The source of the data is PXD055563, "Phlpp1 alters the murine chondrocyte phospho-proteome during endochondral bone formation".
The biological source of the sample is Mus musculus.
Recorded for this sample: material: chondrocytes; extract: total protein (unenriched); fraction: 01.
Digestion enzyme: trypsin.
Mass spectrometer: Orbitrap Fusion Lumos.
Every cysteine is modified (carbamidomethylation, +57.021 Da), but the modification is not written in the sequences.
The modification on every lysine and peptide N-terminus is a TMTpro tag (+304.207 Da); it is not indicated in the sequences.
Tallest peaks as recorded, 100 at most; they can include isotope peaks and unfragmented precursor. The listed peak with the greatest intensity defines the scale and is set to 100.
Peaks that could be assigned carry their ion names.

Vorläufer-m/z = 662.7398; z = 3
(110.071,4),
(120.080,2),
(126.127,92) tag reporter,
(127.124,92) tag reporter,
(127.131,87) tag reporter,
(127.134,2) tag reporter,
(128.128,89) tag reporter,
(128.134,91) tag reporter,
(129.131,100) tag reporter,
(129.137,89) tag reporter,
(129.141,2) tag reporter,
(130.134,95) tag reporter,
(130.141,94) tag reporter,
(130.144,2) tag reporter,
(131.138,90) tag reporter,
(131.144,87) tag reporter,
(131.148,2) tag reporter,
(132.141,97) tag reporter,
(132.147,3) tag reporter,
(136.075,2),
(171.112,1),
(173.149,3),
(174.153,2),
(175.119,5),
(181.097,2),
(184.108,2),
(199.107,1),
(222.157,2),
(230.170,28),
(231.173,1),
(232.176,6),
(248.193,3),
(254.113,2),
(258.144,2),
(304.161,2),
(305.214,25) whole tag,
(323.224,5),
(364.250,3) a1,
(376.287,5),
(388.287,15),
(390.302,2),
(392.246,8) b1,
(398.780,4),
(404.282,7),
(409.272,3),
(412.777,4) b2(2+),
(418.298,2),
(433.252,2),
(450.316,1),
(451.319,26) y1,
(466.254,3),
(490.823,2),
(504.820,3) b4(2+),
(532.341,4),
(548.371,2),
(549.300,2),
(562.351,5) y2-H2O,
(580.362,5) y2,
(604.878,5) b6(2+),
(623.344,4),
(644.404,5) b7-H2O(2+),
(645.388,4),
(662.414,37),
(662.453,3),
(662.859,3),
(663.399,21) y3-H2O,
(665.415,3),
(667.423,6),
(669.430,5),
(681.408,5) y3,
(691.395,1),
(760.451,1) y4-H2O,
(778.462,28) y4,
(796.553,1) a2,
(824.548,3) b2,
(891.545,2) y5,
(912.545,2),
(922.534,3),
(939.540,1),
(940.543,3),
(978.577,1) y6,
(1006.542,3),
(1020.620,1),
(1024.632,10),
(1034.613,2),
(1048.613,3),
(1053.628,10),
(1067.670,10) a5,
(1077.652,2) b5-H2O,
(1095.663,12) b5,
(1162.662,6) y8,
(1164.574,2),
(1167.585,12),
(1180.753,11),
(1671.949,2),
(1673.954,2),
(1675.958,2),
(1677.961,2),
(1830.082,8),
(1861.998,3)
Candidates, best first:
* SKPSSLPTEK (confidence 99%)
Mods: only the fixed ones; Intensity explained: 83%; Bonds covered: 8 of 9; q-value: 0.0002; Protein: F-BAR domain only protein 2 (Fcho2, Q3UQN2); Taxon: Mus musculus; Measured neutral mass: 1985.198 Da; Residues whose order the peaks leave open: P3-S4